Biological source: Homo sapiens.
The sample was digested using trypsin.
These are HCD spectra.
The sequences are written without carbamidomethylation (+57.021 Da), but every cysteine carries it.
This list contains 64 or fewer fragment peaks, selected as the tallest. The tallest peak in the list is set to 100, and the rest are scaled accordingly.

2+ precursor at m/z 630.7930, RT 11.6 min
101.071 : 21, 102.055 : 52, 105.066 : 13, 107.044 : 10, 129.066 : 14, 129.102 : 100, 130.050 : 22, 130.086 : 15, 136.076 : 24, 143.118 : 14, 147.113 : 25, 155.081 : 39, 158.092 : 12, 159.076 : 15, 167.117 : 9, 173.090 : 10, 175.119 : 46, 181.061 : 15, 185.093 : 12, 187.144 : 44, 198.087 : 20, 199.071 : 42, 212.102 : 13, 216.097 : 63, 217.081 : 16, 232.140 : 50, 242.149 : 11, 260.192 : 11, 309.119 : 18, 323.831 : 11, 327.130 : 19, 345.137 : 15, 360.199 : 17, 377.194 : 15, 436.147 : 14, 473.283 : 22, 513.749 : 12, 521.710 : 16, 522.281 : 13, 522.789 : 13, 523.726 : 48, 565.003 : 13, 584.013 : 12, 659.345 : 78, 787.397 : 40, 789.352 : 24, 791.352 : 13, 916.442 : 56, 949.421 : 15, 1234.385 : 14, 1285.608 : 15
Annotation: y1 at 175.119 | y2 at 232.140 | y3 at 360.199 | y4 at 473.283 | y6 at 659.345 | y7 at 787.397 | y8 at 916.442 | b1 at 130.050 | b2 at 217.081 | b3 at 345.137 | y1-NH3 at 158.092 | y9-H2O++ at 513.749 | b2-H2O at 199.071 | b3-H2O at 327.130 | a1 at 102.055 | imm. Q at 101.071
Top candidate: [Acetyl]-SSQEQGELQGR [99%]
Modified residues: acetylation on the N-terminus; Molecular formula: C49H81N17O22; Calculated mass: 1259.5742 Da; Mass error: -2.2 ppm; Bond coverage: 9 of 10; From protein: Huntingtin-interacting protein 1-related protein (HIP1R, O75146); Location: 591-601; Taxon: Homo sapiens; Precursor neutral mass: 1259.571 Da